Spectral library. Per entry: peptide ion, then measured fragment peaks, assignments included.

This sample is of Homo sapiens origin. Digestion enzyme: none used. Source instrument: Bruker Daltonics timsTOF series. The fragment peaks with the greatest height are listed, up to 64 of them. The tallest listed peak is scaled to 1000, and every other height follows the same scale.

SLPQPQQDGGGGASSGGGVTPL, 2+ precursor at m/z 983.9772
mz=226.113 I=187 label=internal-PQ, mz=229.151 I=403 label=y2, mz=315.168 I=124 label=internal-GGVT, mz=330.196 I=690 label=y3
mz=354.182 I=123, mz=398.238 I=169 label=a4, mz=426.230 I=500 label=b4, mz=469.199 I=164 label=internal-PQQD
mz=501.123 I=105, mz=511.240 I=146, mz=529.221 I=131, mz=579.262 I=206
mz=599.256 I=115, mz=600.322 I=180 label=y7, mz=651.340 I=302 label=b6, mz=656.307 I=170
mz=659.687 I=167, mz=675.812 I=125, mz=687.333 I=237, mz=694.311 I=399 label=internal-PQPQQD
mz=774.392 I=221 label=y9, mz=779.400 I=749 label=b7, mz=782.793 I=136, mz=784.798 I=147
mz=809.331 I=127, mz=845.430 I=126 label=y10, mz=871.402 I=254, mz=890.249 I=127
mz=894.432 I=340 label=b8, mz=909.424 I=104, mz=912.031 I=101, mz=921.426 I=153
mz=952.440 I=127, mz=959.299 I=127, mz=960.481 I=135, mz=975.408 I=228
mz=985.934 I=149, mz=987.417 I=106, mz=1010.655 I=105, mz=1065.470 I=167 label=b11
mz=1069.461 I=243, mz=1071.425 I=141, mz=1073.482 I=184 label=y14, mz=1078.218 I=151
mz=1080.475 I=100, mz=1122.524 I=145 label=b12, mz=1176.512 I=121 label=b13-17, mz=1188.548 I=148 label=y15
mz=1193.544 I=336 label=b13, mz=1212.511 I=238, mz=1280.572 I=270 label=b14, mz=1302.479 I=122
mz=1313.553 I=395, mz=1316.593 I=215 label=y16, mz=1368.586 I=149, mz=1413.422 I=243
mz=1481.678 I=105 label=b17, mz=1538.638 I=1000 label=b18, mz=1541.704 I=517 label=y18, mz=1637.750 I=567 label=b19
mz=1722.772 I=185, mz=1738.783 I=498 label=b20, mz=1970.859 I=841, mz=2199.537 I=139
Confidence in the match: 99%

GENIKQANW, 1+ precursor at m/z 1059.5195
mz=247.139 I=84, mz=288.141 I=114, mz=301.114 I=114 label=b3, mz=322.095 I=99
mz=345.203 I=100, mz=369.170 I=142, mz=372.152 I=89, mz=386.196 I=188 label=a4
mz=410.213 I=220, mz=414.196 I=483 label=b4, mz=419.186 I=110, mz=431.215 I=157
mz=439.102 I=87, mz=456.283 I=96, mz=528.201 I=141, mz=530.325 I=97
mz=559.314 I=247, mz=587.271 I=111, mz=593.263 I=142, mz=596.288 I=204
mz=615.244 I=115, mz=621.220 I=130, mz=629.312 I=352 label=y5-17, mz=633.188 I=93
mz=646.319 I=205 label=y5, mz=652.332 I=329 label=b6-18, mz=657.285 I=188, mz=670.347 I=828 label=b6
mz=676.349 I=88, mz=680.375 I=97, mz=683.342 I=204, mz=685.231 I=101
mz=686.379 I=107, mz=689.148 I=88, mz=696.367 I=122, mz=707.319 I=208
mz=721.376 I=298, mz=723.363 I=136 label=b7-18, mz=730.280 I=88, mz=739.342 I=118
mz=741.385 I=844 label=b7, mz=747.291 I=95, mz=750.327 I=132, mz=759.414 I=201 label=y6
mz=760.321 I=121, mz=761.422 I=96, mz=769.376 I=90, mz=792.372 I=102
mz=811.410 I=136, mz=827.433 I=121 label=a8, mz=830.301 I=91, mz=838.403 I=199 label=b8-17
mz=841.342 I=136, mz=848.365 I=143, mz=855.423 I=334 label=b8, mz=873.453 I=329 label=y7
mz=893.448 I=90, mz=968.503 I=120, mz=974.507 I=318, mz=998.506 I=132
mz=1024.497 I=98, mz=1032.538 I=103, mz=1041.506 I=306 label=p-18, mz=1042.492 I=1000 label=p-17
Confidence in the match: 99%